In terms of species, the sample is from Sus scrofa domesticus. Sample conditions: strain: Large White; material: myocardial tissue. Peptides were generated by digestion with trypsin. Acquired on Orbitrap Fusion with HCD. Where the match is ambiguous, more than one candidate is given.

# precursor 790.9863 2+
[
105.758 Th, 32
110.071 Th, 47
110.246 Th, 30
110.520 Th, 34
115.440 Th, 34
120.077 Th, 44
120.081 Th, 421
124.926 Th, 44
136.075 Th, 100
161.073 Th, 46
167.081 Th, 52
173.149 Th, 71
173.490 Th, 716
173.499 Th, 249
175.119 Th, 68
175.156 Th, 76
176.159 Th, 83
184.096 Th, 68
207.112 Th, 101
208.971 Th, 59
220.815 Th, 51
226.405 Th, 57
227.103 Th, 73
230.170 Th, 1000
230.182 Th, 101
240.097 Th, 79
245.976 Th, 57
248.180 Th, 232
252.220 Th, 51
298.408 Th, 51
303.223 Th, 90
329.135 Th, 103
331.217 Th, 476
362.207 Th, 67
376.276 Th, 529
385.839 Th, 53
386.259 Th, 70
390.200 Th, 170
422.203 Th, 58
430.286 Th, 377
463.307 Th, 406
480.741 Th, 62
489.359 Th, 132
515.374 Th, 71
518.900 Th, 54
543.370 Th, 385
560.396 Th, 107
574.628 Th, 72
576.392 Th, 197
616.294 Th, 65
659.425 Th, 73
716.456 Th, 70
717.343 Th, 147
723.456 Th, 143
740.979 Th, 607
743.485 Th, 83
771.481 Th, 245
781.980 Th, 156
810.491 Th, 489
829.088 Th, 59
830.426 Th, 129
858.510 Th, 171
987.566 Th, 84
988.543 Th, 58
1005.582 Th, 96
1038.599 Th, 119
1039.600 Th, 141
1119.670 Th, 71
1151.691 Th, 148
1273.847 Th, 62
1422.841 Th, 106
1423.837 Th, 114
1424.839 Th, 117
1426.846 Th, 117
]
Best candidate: (+229.16)-TVLK(+100.02)SFLSK(+229.16)
Estimated probability: 0.90
Also possible: none in contention
Modifications: a TMT 6/10/11-plex tag on the N-terminus, succinylation on K4 and a TMT 6/10/11-plex tag on K9; Calculated monoisotopic mass: 1579.9591 Da; Precursor error: -0.7 ppm; Share of listed intensity explained: 52%; Bonds covered: 8 of 8
Fragment matches: {"120.081": "imm F", "230.170": "intact tag", "303.223": "a1", "331.217": "b1", "376.276": "y1", "430.286": "b2", "463.307": "y2", "515.374": "a3", "543.370": "b3", "576.392": "y3", "723.456": "y4", "743.485": "a4", "771.481": "b4", "781.980": "p-H2O++", "810.491": "y5", "858.510": "b5", "987.566": "b6-H2O", "1005.582": "b6", "1038.599": "y6", "1039.600": "y6 iso1", "1151.691": "y7"}